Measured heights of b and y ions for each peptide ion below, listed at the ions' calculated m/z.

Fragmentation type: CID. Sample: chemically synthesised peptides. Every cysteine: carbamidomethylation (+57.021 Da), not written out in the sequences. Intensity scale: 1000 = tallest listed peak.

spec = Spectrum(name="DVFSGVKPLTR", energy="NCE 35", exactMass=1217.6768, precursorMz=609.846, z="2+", mass=np.array([175.119,215.103,276.167,307.703,362.171,385.748,389.251,429.264,449.203,486.303,502.798,506.225,552.332,614.398,713.467,770.488,857.520,1004.589,1044.572]), abundance=np.array([10,60,20,10,70,60,20,300,40,630,1000,60,340,100,120,320,300,110,10]), label=["y1","b2","y2","y5(2+)","b3","y7(2+)","y3","y8(2+)","b4","y4","y9(2+)","b5","y10(2+)","y5","y6","y7","y8","y9","b10"])

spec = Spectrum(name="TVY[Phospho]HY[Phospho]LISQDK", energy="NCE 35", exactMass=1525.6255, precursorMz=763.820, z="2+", mass=np.array([262.140,295.661,352.203,390.198,412.624,444.153,469.166,473.718,477.230,525.708,569.224,581.212,590.314,633.254,663.762,690.767,703.398,713.296,824.242,937.326,946.428,1050.410,1083.487,1137.442,1265.500,1326.517,1380.527]), abundance=np.array([110,10,10,190,10,130,50,30,590,20,80,80,230,130,1000,240,200,180,120,300,190,1000,240,90,80,90,280]), label=["y2","y5(2+)","y6(2+)","y3","b5(2+)","b3","b6(2+)","y7(2+)","y4","b7(2+)","b8(2+)","b4","y5","b9(2+)","y9(2+)","b10(2+)","y6","y10(2+)","b5","b6","y7","b7","y8","b8","b9","y9","b10"])

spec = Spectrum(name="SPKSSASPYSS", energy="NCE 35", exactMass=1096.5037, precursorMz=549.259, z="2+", mass=np.array([193.082,313.187,356.145,371.690,400.219,453.198,496.738,505.743,540.230,558.288,611.267,645.320,742.373,785.331,905.436,913.426,992.468]), abundance=np.array([130,50,30,100,20,920,1000,40,730,180,10,740,30,60,490,20,20]), label=["y2","b3","y3","b8(2+)","b4","y4","b10(2+)","y10(2+)","y5","b6","y6","b7","b8","y8","b9","y9","b10"])